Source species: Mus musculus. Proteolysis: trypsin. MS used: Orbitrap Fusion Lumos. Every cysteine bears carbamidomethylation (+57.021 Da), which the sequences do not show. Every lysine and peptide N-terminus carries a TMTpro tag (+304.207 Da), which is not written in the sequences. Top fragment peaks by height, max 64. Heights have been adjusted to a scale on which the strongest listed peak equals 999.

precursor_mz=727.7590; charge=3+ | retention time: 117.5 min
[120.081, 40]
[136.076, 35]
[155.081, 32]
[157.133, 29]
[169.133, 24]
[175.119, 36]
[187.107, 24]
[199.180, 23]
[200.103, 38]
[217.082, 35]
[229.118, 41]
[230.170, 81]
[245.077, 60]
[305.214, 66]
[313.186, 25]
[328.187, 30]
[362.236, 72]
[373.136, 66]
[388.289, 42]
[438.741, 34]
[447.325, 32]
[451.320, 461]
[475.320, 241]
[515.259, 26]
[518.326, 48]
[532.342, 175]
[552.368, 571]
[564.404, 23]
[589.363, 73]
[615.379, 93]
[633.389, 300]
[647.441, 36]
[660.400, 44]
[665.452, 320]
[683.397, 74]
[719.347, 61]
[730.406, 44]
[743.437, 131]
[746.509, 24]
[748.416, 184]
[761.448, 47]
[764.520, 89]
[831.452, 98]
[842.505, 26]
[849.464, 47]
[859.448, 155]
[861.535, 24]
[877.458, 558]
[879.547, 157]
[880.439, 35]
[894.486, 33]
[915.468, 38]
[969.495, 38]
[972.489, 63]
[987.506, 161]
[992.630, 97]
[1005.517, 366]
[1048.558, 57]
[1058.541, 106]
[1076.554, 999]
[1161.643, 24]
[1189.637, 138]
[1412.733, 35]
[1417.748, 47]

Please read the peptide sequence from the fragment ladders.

The uncharged mass of the precursor at m/z 727.7590 (3+) is 2180.255 Da.

y ions read from the C-terminal end; the starting point is water plus a proton (19.018):
y1 451.320: +432.302 = K(+304.21)
y2 552.368: +101.048 = T
y3 665.452: +113.084 = L/I
y4 764.520: +99.068 = V
y5 879.547: +115.027 = D
y6 992.630: +113.083 = L/I
Step from the final y ion to the whole peptide (MH+): 1188.63 = a stretch that the mass alone does not identify

b-ion series, N-terminus onward, starting at 1.007 (a proton):
b1 362.236: +361.229 = G with the terminal +304.21
b2 475.320: +113.084 = L/I
b3 532.342: +57.022 = G
b4 633.389: +101.047 = T
b5 748.416: +115.027 = maybe D
b6 877.458: +129.042 = E
b7 1005.517: +128.059 = Q
b8 1076.554: +71.037 = A
b9 1189.637: +113.083 = L/I
b11 1417.748: +228.111 = possibly D + L/I, or E + V, or M + P (order not shown)

So far the sequence reads GLGT<115.027>EQALLDVLTK, with masses in place of the unread parts. Each L may be isoleucine.

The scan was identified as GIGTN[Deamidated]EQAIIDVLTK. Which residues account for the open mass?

N[Deamidated] weighs 115.027, for the gap of 115.027.
Peptide mass: 2180.255 Da (calculated).

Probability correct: 99%
Peak identities: 1076.554 is b8; 552.368 is y2; 877.458 is b6; 451.320 is y1; 1005.517 is b7; 665.452 is y3; 633.389 is b4; 475.320 is b2; 748.416 is b5; 532.342 is b3; 987.506 is b7-H2O; 879.547 is y5; 859.448 is b6-H2O; 1189.637 is b9; 1058.541 is b8-H2O; 992.630 is y6; 615.379 is b4-H2O; 764.520 is y4; 362.236 is b1; 305.214 is cleaved tag; 373.136 is internal-N[Deamidated]EQ; 245.077 is internal-N[Deamidated]E; 1048.558 is a8; 849.464 is a6; 1417.748 is b11; 730.406 is b5-H2O; 229.118 is internal-ID; 200.103 is internal-QA; 647.441 is y3-H2O; 217.082 is internal-TN[Deamidated]; 447.325 is a2; 328.187 is internal-IDV; 313.186 is internal-QAI; 746.509 is y4-H2O; 861.535 is y5-H2O; 1161.643 is a9